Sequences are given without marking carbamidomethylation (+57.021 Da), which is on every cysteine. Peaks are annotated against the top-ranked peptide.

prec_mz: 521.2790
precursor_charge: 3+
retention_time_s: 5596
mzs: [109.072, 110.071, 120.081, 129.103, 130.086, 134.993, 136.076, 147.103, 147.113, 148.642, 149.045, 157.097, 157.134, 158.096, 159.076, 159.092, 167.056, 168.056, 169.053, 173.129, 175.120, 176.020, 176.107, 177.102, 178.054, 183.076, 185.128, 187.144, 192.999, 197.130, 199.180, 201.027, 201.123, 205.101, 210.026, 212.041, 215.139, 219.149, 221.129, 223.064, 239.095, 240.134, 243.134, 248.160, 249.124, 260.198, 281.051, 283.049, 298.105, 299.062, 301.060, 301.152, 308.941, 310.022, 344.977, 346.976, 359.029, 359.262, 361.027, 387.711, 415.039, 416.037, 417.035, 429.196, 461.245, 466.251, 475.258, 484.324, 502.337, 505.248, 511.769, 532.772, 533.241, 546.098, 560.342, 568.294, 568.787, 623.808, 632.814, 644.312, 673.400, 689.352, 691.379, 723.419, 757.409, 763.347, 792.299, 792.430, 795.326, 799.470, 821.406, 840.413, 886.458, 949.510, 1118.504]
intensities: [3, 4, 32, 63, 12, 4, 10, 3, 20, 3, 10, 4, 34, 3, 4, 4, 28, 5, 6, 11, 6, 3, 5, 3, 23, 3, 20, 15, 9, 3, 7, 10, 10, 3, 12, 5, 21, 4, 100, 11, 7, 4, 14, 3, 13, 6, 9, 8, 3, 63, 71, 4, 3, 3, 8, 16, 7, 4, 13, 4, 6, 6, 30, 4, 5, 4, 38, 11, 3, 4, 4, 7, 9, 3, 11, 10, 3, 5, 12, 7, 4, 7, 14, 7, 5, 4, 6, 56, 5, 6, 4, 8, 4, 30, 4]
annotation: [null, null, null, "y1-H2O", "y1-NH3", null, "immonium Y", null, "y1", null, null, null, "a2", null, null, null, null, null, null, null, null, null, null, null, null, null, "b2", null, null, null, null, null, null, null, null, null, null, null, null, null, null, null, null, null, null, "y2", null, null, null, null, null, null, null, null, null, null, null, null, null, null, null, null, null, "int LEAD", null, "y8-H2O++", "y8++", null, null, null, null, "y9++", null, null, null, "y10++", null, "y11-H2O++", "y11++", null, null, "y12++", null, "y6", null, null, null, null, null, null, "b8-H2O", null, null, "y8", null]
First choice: ALLEADPEYRGSLK (prob. 99%)
Modifications: none; Explained intensity: 26%; Bonds covered: 8 of 13; Observed mass: 1560.815 Da

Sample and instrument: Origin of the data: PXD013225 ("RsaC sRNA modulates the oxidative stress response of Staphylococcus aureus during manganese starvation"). Organism(s): Staphylococcus aureus. The sample: material: cytoplasmic proteins; method: label-free nanoLC-MS/MS. Proteins were cut into peptides with trypsin.